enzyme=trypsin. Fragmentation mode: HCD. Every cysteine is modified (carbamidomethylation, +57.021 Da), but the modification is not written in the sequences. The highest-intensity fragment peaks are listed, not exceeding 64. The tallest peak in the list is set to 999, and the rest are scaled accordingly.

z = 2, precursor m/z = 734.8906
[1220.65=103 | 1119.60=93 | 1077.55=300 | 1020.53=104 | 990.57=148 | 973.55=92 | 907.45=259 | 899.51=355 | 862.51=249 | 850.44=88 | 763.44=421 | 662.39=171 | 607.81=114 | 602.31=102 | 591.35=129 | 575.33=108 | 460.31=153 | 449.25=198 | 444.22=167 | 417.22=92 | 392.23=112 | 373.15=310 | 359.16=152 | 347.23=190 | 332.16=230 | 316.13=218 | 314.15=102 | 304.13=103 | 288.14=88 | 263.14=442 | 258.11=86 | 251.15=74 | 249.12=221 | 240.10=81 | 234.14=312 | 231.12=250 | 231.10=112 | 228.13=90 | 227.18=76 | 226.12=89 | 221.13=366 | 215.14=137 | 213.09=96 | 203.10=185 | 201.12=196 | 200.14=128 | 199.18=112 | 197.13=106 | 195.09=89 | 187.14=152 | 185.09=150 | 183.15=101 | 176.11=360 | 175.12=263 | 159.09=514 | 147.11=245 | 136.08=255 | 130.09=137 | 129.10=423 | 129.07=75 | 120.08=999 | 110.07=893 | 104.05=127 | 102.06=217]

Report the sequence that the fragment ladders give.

Precursor neutral mass is 1467.767 Da (m/z 734.8906, charge state 2+).

Reading the y ions from the C-terminus, with water plus a proton (19.018) as the start:
y1 147.11: +128.09 = K
y2 234.14: +87.03 = S
y3 347.23: +113.09 = L/I
y4 460.31: +113.08 = L/I
y5 591.35: +131.04 = M
y6 662.39: +71.04 = A
y7 763.44: +101.05 = T
y8 862.51: +99.07 = V
y9 990.57: +128.06 = Q
y10 1119.60: +129.03 = E
y11 1220.65: +101.05 = T
Delta (MH+ - last y): 248.12 = possibly F + T (order not shown)

Partial sequence: {248.12}TEQVTAMLLSK. Read L as L or I.

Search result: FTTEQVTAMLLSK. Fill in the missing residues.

248.12 = FT (calculated 248.116)
Total: 1467.764 Da calculated, 1467.767 Da from the precursor.

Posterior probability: 99%
Peak labels: 102.06 [immonium E]; 104.05 [immonium M]; 120.08 [immonium F]; 129.10 [y1-H2O]; 130.09 [y1-NH3]; 147.11 [y1]; 221.13 [a2]; 231.12 [b2-H2O]; 234.14 [y2]; 249.12 [b2]; 304.13 [internal TAM]; 332.16 [b3-H2O]; 347.23 [y3]; 359.16 [internal TEQ]; 417.22 [internal TAML]; 460.31 [y4]; 591.35 [y5]; 602.31 [y11-NH3(2+)]; 662.39 [y6]; 763.44 [y7]; 862.51 [y8]; 990.57 [y9]; 1119.60 [y10]; 1220.65 [y11]